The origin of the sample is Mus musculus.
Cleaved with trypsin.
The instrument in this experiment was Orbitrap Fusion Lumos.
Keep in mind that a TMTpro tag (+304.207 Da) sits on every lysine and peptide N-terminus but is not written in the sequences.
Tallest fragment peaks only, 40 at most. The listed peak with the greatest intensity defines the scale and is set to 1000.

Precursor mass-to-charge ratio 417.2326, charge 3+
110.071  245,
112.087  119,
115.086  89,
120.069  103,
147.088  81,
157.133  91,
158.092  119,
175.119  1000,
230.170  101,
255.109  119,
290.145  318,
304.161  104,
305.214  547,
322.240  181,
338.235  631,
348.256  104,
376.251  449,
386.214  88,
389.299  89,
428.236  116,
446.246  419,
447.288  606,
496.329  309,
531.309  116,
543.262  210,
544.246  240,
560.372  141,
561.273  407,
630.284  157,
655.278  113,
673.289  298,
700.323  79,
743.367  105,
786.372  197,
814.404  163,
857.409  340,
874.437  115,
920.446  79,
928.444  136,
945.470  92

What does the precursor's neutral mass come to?
1248.676 Da, from (m/z − 1.00728) × 3.

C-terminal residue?
R, arginine.

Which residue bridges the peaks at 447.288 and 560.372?
The two peaks differ by 113.084; this matches leucine or isoleucine (L/I), residue mass 113.084.

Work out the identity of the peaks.
175.119 [y1 +R], 290.145 [y2 +D], 446.246 [y3 +R], 561.273 [y4 +D], 874.437 [y7 +ALE], 376.251 [b1 +A], 447.288 [b2 +A], 560.372 [b3 +L], 158.092 [y1-NH3], 428.236 [y3-H2O], 543.262 [y4-H2O], 544.246 [y4-NH3], 673.289 [y5-NH3], 786.372 [y6-NH3], 857.409 [y7-NH3], 348.256 [a1], 112.087 [imm R-NH3], 305.214 [whole tag]

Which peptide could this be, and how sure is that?
AALEDRDR
Confidence: very strong, 99%

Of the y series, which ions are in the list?
y1, y2, y3, y4 and y7.

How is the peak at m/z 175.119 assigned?
The peak at m/z 175.119 is assigned to y1, which represents the last residue (R), charge 1+.

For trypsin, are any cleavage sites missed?
Cleavage was missed after R6, for a total of 1.

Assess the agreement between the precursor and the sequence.
Compared with the calculated m/z (417.2322), the error amounts to +1.0 ppm.